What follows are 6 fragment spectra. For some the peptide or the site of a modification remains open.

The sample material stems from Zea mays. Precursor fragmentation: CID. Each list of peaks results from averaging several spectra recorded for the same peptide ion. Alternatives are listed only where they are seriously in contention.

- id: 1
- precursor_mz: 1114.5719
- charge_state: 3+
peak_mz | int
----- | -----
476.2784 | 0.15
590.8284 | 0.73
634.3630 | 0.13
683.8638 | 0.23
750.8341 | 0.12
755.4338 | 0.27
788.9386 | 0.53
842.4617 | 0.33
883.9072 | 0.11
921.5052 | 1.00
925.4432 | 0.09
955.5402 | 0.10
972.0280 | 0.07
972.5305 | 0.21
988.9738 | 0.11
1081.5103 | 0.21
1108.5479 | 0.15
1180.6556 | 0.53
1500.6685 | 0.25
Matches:
#1 VLSPAPSSDASSNN(deam)ATPPAPLWPQLSPAGQAALK: 0.45
#2 VLSPAPSSDASSN(deam)NATPPAPLWPQLSPAGQAALK: 0.45
Peaks accounted for for the leading candidate:
755.4338: y8
842.4617: y9
955.5402: y10
1180.6556: y12
590.8284: y12++
683.8638: y13++
788.9386: y15++
921.5052: y18++
972.0280: y19++
925.4432: b10
1500.6685: b16
634.3630: b7-H2O
1081.5103: b12-H2O
1108.5479: parent-H2O+++
476.2784: internal PPAPL

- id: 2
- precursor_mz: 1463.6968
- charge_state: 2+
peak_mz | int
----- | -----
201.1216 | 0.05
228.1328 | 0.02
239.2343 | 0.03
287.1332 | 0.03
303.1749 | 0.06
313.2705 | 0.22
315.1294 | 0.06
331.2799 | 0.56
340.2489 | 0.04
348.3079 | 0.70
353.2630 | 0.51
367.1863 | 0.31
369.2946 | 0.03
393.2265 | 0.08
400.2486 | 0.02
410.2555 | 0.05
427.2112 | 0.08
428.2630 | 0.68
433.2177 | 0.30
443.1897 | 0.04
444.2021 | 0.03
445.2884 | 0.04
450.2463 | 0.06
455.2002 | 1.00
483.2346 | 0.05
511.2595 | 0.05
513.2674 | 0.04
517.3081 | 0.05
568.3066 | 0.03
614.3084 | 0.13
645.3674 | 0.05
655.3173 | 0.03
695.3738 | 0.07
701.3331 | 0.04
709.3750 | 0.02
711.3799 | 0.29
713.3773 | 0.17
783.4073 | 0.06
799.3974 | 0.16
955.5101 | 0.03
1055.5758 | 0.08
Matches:
#1 VTVQGEVIEFC(cam)FGEEHLC(cam)FQTLQR: 0.90
Peaks accounted for:
303.1749: y2
517.3081: y4
645.3674: y5
201.1216: b2
614.3084: b6
713.3773: b7
955.5101: b9
695.3738: b7-H2O
315.1294: internal QGE

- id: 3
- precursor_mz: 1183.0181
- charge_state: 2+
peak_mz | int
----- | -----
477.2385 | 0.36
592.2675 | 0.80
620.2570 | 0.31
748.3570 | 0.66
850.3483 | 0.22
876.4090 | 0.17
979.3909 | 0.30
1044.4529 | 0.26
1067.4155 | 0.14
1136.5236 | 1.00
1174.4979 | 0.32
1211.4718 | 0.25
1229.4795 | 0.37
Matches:
#1 YNGGLDTEESYPYQGVN(deam)GIC(cam)K: 0.90
Peaks accounted for:
477.2385: y4
592.2675: y5
748.3570: y7
876.4090: y8
1136.5236: y10
1044.4529: y19++
620.2570: b6
850.3483: b8
979.3909: b9
1229.4795: b11
1211.4718: b11-H2O
1174.4979: parent-NH3++

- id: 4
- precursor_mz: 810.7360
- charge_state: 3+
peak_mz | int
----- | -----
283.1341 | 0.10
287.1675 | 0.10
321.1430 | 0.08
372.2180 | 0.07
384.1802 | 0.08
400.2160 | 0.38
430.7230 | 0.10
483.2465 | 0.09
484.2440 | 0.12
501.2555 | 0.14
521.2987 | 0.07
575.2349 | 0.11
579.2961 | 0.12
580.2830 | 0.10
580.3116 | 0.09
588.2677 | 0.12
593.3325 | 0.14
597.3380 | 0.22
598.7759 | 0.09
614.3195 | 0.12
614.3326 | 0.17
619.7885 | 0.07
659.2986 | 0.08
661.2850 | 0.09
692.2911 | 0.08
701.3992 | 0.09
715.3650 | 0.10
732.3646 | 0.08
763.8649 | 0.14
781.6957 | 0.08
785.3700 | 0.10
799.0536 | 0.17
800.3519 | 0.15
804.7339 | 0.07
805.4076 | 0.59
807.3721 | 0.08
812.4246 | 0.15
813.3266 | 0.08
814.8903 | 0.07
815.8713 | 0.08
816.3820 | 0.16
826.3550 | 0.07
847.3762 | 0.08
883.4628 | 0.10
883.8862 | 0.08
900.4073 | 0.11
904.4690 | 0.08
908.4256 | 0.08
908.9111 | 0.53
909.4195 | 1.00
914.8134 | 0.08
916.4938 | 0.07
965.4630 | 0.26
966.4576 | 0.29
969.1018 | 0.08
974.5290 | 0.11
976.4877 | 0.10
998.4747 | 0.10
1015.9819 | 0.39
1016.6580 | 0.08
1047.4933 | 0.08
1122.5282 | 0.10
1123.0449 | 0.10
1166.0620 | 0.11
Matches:
#1 VSNVTIWGN(deam)HSTTQVPDFLN(deam)AK: 0.65
#2 VSNVTIWGNHSTTQ(deam)VPDFLN(deam)AK: 0.25
Peaks accounted for for the leading candidate:
593.3325: y5
805.4076: y7
904.4690: y8
815.8713: y15++
908.9111: y16++
965.4630: y17++
1015.9819: y18++
1122.5282: y20++
1166.0620: y21++
400.2160: b4
501.2555: b5
614.3326: b6
598.7759: b11++
763.8649: b14++
807.3721: y15-NH3++
900.4073: y16-NH3++
283.1341: b3-H2O
483.2465: b5-H2O
484.2440: b5-NH3
597.3380: b6-NH3
372.2180: a4
804.7339: parent-H2O+++
588.2677: internal PDFLN(deam)
659.2986: internal PDFLN(deam)A
909.4195: y16++ 13C
1123.0449: y20++ 13C

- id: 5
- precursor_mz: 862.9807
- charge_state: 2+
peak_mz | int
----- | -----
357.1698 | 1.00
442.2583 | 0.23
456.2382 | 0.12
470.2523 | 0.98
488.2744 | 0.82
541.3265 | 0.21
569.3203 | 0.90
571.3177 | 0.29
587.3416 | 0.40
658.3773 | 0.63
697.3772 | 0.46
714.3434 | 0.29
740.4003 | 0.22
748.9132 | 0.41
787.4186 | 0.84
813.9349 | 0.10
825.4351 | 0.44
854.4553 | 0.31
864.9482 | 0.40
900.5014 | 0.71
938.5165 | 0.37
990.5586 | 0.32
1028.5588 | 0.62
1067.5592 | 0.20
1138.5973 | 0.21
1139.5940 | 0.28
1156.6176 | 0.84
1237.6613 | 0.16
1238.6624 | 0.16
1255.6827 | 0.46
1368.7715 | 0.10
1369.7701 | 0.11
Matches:
#1 VEQIVQQLEAVNQVK: 0.99
Peaks accounted for:
488.2744: y4
587.3416: y5
658.3773: y6
787.4186: y7
900.5014: y8
1028.5588: y9
1156.6176: y10
1255.6827: y11
1368.7715: y12
748.9132: y13++
357.1698: b3
470.2523: b4
569.3203: b5
697.3772: b6
825.4351: b7
938.5165: b8
1067.5592: b9
1138.5973: b10
1237.6613: b11
1139.5940: y10-NH3
1238.6624: y11-NH3
740.4003: y13-NH3++
442.2583: a4
541.3265: a5
854.4553: parent-NH3++
1369.7701: y12 13C

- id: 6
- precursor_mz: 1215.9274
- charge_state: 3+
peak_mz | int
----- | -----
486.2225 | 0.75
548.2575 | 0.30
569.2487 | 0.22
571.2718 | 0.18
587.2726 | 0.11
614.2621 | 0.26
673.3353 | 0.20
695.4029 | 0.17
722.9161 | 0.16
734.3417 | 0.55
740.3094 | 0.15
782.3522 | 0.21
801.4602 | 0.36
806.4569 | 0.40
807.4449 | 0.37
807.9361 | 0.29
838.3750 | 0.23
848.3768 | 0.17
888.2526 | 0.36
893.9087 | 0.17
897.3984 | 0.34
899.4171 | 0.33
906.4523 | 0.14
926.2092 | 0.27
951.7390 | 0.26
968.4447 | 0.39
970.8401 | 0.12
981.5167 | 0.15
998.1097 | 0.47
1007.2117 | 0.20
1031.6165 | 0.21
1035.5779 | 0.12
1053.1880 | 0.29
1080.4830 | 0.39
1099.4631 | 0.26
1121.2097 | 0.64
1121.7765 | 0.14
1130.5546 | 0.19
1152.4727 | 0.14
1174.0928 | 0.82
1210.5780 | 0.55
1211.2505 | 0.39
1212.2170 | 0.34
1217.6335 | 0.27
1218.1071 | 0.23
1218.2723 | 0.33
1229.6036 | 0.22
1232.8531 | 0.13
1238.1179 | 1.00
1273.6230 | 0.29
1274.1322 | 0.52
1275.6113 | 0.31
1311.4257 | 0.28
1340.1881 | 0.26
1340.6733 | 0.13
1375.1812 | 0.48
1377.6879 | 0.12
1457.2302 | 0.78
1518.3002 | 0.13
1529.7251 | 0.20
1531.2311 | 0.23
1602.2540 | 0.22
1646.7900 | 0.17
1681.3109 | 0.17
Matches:
#1 VWAETFYAMAENN(deam)VMFEGILLKPSMVTPGAEAK: 0.50
#2 VWAETFYAMAEN(deam)NVMFEGILLKPSMVTPGAEAK: 0.35
Peaks accounted for for the leading candidate:
673.3353: y7
806.4569: y16++
1174.0928: y22++
1274.1322: y24++
1375.1812: y26++
486.2225: b4
587.2726: b5
734.3417: b6
897.3984: b7
968.4447: b8
1099.4631: b9
1229.6036: y23-H2O++
569.2487: b5-H2O
1152.4727: b10-H2O